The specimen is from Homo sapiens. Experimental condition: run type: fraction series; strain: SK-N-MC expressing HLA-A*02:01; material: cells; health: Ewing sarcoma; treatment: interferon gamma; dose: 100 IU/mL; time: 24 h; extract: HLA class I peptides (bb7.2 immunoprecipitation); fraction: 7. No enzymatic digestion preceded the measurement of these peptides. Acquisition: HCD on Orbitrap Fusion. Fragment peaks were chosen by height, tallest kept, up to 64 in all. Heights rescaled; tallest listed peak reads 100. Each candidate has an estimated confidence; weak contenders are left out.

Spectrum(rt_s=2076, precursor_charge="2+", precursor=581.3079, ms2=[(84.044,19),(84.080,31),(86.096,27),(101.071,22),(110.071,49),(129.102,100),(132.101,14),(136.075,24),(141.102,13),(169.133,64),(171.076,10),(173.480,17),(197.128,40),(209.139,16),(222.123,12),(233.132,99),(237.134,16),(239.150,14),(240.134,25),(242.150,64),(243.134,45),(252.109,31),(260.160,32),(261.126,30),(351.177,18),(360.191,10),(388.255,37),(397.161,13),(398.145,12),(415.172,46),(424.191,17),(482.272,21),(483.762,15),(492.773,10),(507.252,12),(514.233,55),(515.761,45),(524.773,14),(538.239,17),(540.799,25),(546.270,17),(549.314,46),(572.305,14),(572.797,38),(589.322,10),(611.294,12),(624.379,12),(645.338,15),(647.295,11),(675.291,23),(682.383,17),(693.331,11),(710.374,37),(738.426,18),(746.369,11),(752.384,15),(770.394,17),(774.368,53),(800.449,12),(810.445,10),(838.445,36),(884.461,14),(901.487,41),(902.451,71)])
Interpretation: M(+15.99)LYNHVKQL (0.99)
Modifications: oxidation on M1 | Molecular formula: C52H84N14O14S | Precursor mass error: +0.0 ppm | Cleavages seen: 7 of 8 | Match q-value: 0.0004 | Precursor neutral mass: 1160.601 Da | Residues the ladder does not order: M1-L2
Marked peaks: {"y1": 132.101, "y2": 260.160, "y3": 388.255, "y5": 624.379, "y6": 738.426, "y7": 901.487, "b2": 261.126, "b3": 424.191, "b4": 538.239, "b5": 675.291, "b6": 774.368, "b7": 902.451, "b8 2+": 515.761, "y2-H2O": 242.150, "y2-NH3": 243.134, "b2-CH4SO": 197.128, "b3-CH4SO": 360.191, "b5-CH4SO": 611.294, "b8-NH3 2+": 507.252, "a2": 233.132, "a5": 647.295, "a6": 746.369, "precursor-H2O 2+": 572.305, "precursor-NH3 2+": 572.797, "HV-CO internal": 209.139, "HV internal": 237.134, "NH internal": 252.109, "NHV internal": 351.177, "YNH internal": 415.172, "immonium Q-NH3": 84.044, "immonium K-NH3": 84.080, "immonium L/I": 86.096, "immonium Q": 101.071, "immonium H": 110.071, "immonium Y": 136.075}